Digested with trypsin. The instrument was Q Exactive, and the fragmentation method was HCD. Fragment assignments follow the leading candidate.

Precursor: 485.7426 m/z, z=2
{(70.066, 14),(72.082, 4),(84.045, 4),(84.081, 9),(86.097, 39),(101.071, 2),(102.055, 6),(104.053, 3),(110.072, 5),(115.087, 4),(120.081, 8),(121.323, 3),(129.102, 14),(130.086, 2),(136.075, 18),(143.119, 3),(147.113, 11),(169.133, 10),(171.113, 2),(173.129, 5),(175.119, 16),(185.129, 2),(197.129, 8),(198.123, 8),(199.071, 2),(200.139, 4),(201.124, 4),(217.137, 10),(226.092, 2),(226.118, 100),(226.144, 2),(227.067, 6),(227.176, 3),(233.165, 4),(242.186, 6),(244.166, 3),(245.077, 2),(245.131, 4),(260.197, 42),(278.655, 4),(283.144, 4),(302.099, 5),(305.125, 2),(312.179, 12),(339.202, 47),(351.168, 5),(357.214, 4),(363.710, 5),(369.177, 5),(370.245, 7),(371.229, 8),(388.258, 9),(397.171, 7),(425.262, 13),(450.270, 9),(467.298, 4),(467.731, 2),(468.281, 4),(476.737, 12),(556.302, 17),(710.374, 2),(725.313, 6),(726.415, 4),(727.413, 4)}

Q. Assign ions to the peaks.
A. y1 +R = 175.12, y2 +H = 312.18, y3 +L = 425.26, y4 +M = 556.30, y4²⁺ = 278.66, y6 +GL = 726.42, y6²⁺ = 363.71, b2 +ED = 245.08, b3 +G = 302.10, b2-H2O = 227.07, b4-H2O = 397.17, a1 = 102.06, precursor-H2O²⁺ = 476.74, imm E-H2O = 84.05, imm L/I = 86.10, imm M = 104.05, imm H = 110.07

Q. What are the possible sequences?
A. EDGLMLHR
P(correct): 99%
Alternatives: n/a